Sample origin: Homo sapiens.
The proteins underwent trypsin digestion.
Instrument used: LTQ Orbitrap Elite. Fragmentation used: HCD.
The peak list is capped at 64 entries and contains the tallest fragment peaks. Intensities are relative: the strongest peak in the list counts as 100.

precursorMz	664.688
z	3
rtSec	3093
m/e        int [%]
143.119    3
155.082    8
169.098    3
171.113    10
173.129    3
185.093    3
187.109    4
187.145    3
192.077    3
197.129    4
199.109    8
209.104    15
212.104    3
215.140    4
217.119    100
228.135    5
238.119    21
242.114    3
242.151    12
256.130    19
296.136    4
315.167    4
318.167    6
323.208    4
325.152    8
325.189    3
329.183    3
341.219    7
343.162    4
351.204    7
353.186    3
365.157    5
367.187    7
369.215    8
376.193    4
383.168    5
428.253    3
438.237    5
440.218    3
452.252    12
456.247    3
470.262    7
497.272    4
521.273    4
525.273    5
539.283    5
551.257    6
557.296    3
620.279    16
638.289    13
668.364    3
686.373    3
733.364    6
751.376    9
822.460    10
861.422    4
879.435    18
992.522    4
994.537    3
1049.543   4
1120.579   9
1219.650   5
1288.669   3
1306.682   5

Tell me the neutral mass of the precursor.
1991.042 Da, found by subtracting 1.00728 from the m/z and multiplying the difference by 3.

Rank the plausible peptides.
AHSSPASLQLGAVSPGTLTPT - 99%

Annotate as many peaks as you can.
217.119 = y_2, 238.119 = SPA-18 internal, 256.130 = SPA internal, 879.435 = b_9, 620.279 = b_7-18, 209.104 = b_2, 638.289 = b_7, 242.151 = LQ internal, 171.113 = LG internal, 751.376 = b_8, 1120.579 = b_12, 369.215 = PASL internal, 199.109 = y_2-18, 155.082 = PG internal, 367.187 = b_8-18^2+, 341.219 = LGAV internal, 470.262 = PGTLT internal, 318.167 = y_3, 733.364 = b_8-18, 551.257 = b_6, 1219.650 = b_13, 525.273 = b_11^2+, 1306.682 = b_14, 383.168 = b_4, 228.135 = GAV internal, 365.157 = b_4-18, 343.162 = SSPA internal, 296.136 = b_3, 992.522 = b_10, 497.272 = PASLQ internal, 197.129 = TL-18 internal, 315.167 = GAVS internal, 1049.543 = b_11, 376.193 = b_8^2+, 861.422 = b_9-18, 215.140 = TL internal, 187.109 = VS internal, 242.114 = SPG internal, 329.183 = SLQ internal, 169.098 = PA internal, 440.218 = b_9^2+, 1288.669 = b_14-18, 686.373 = y_7, 185.093 = SP internal, 187.145 = TL-28 internal, 143.119 = LG-28 internal, 668.364 = y_7-18